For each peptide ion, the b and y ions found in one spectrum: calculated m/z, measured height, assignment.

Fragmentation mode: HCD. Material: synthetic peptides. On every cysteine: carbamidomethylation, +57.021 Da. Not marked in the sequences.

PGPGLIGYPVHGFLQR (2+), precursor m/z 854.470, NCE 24
155.081 (Intensität 2) b2
175.119 (Intensität 7) y1
303.178 (Intensität 2) y2
309.156 (Intensität 9) b4
416.262 (Intensität 3) y3
422.240 (Intensität 51) b5
535.324 (Intensität 77) b6
563.330 (Intensität 3) y4
592.345 (Intensität 11) b7
620.352 (Intensität 21) y5
643.854 (Intensität 2) y11++
755.409 (Intensität 53) b8
757.410 (Intensität 14) y6
777.433 (Intensität 95) y14++
805.944 (Intensität 28) y15++
951.530 (Intensität 7) b10
953.532 (Intensität 100) y8
1116.595 (Intensität 21) y9
1173.616 (Intensität 87) y10
1286.700 (Intensität 35) y11
1292.679 (Intensität 2) b13
1456.806 (Intensität 3) y13

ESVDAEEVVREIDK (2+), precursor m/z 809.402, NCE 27
147.113 (Intensität 67) y1
217.082 (Intensität 28) b2
262.140 (Intensität 100) y2
316.150 (Intensität 4) b3
375.224 (Intensität 20) y3
431.177 (Intensität 23) b4
502.214 (Intensität 8) b5
504.266 (Intensität 15) y4
594.317 (Intensität 86) y10++
622.294 (Intensität 23) b11++
631.257 (Intensität 6) b6
651.830 (Intensität 40) y11++
660.367 (Intensität 56) y5
701.365 (Intensität 76) y12++
736.349 (Intensität 6) b13++
744.881 (Intensität 67) y13++
759.436 (Intensität 55) y6
760.300 (Intensität 6) b7
858.504 (Intensität 48) y7
859.368 (Intensität 6) b8
958.436 (Intensität 6) b9
987.547 (Intensität 82) y8
1114.537 (Intensität 16) b10
1116.589 (Intensität 77) y9
1187.627 (Intensität 53) y10
1243.580 (Intensität 30) b11
1302.654 (Intensität 68) y11
1356.664 (Intensität 56) b12
1471.691 (Intensität 46) b13

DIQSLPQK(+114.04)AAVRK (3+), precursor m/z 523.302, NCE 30
147.113 (Intensität 1) y1
229.118 (Intensität 13) b2
303.214 (Intensität 3) y2
357.177 (Intensität 5) b3
393.751 (Intensität 3) y6++
402.282 (Intensität 2) y3
444.209 (Intensität 3) b4
457.780 (Intensität 2) y7++
473.319 (Intensität 5) y4
506.307 (Intensität 100) y8++
544.357 (Intensität 8) y5
562.849 (Intensität 15) y9++
606.365 (Intensität 37) y10++
670.394 (Intensität 38) y11++
786.494 (Intensität 6) y6
914.553 (Intensität 2) y7
1011.606 (Intensität 21) y8
1124.690 (Intensität 1) y9

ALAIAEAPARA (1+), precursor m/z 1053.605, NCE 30
185.128 (Intensität 5) b2
246.156 (Intensität 3) y2
256.166 (Intensität 19) b3
369.250 (Intensität 8) b4
414.246 (Intensität 26) y4
440.287 (Intensität 10) b5
485.283 (Intensität 100) y5
569.329 (Intensität 15) b6
614.326 (Intensität 3) y6
640.366 (Intensität 13) b7
685.363 (Intensität 4) y7
798.447 (Intensität 5) y8
964.557 (Intensität 17) b10
982.568 (Intensität 92) y10

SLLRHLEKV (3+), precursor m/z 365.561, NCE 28
118.086 (Intensität 16) y1
201.123 (Intensität 23) b2
244.658 (Intensität 3) y4++
246.181 (Intensität 35) y2
304.187 (Intensität 12) b5++
313.187 (Intensität 3) y5++
360.729 (Intensität 8) b6++
375.224 (Intensität 10) y3
391.238 (Intensität 12) y6++
425.251 (Intensität 23) b7++
447.780 (Intensität 100) y7++
470.309 (Intensität 16) b4
488.308 (Intensität 9) y4
489.298 (Intensität 17) b8++
504.322 (Intensität 23) y8++
607.367 (Intensität 30) b5
625.367 (Intensität 6) y5
720.452 (Intensität 11) b6
781.468 (Intensität 4) y6
849.494 (Intensität 21) b7